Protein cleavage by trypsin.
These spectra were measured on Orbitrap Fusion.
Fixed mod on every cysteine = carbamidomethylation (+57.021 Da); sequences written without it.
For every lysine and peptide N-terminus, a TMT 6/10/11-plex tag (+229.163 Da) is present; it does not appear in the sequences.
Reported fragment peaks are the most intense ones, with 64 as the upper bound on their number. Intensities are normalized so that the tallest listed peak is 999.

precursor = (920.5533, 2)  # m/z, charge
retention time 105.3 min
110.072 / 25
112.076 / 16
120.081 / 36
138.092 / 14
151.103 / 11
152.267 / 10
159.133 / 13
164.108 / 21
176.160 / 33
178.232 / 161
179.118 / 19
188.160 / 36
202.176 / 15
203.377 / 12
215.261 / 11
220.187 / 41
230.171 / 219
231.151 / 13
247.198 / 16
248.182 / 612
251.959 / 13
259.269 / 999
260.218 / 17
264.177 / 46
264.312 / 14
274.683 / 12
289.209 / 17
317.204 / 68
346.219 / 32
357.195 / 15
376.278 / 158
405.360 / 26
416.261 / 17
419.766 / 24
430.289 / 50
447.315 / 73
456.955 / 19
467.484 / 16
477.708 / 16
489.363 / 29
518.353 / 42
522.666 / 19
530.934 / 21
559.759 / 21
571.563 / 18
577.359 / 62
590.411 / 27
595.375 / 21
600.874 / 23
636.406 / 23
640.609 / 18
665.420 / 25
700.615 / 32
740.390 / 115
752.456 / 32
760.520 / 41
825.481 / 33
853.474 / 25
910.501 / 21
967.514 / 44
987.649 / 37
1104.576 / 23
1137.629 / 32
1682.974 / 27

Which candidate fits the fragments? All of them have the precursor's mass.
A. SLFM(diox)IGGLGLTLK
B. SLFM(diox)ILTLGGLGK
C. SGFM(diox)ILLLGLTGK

A - SLFM(diox)IGGLGLTLK. b and y ions with a match: 13 for A, 7 for B and 3 for C.

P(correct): 0.90
Matched peaks: 230.171 intact tag | 376.278 y1 | 740.390 b4 | 317.204 b1 | 577.359 b3 | 430.289 b2 | 967.514 b7 | 760.520 y5 | 987.649 y8 | 120.081 F immonium | 825.481 a5 | 1137.629 b9 | 489.363 y2 | 590.411 y3 | 853.474 b5 | 910.501 b6 | 289.209 a1